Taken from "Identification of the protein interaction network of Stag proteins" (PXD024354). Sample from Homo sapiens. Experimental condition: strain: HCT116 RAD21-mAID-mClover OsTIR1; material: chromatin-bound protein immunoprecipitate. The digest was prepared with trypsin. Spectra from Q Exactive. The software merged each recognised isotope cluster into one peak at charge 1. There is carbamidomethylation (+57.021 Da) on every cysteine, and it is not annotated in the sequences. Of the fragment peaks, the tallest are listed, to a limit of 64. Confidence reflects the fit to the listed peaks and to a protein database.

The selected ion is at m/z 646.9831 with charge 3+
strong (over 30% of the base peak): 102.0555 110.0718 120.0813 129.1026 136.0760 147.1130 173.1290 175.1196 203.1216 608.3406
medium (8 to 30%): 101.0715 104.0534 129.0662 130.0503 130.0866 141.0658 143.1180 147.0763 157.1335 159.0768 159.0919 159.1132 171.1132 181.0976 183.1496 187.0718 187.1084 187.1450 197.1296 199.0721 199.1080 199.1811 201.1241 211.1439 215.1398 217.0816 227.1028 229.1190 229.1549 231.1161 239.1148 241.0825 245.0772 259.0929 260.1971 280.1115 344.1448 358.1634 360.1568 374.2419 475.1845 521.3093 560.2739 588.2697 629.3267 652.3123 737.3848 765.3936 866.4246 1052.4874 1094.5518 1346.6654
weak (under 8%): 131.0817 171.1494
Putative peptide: MVEDLISVGEEESFNLK
Match confidence: 99%
Share of listed intensity explained: 46% | Backbone bonds with an ion: 12 of 16 | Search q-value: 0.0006 | Organism: Homo sapiens
Annotated peaks: 102.0555 imm(E), 104.0534 imm(M), 120.0813 imm(F), 129.1026 y1-H2O, 130.0866 y1-NH3, 147.1130 y1, 203.1216 a2, 231.1161 b2, 260.1971 y2, 344.1448 internal-VED, 358.1634 internal-EDL, 360.1568 b3, 374.2419 y3, 475.1845 b4, 521.3093 y4, 560.2739 a5, 588.2697 b5, 608.3406 y5, 737.3848 y6, 866.4246 y7, 1052.4874 y9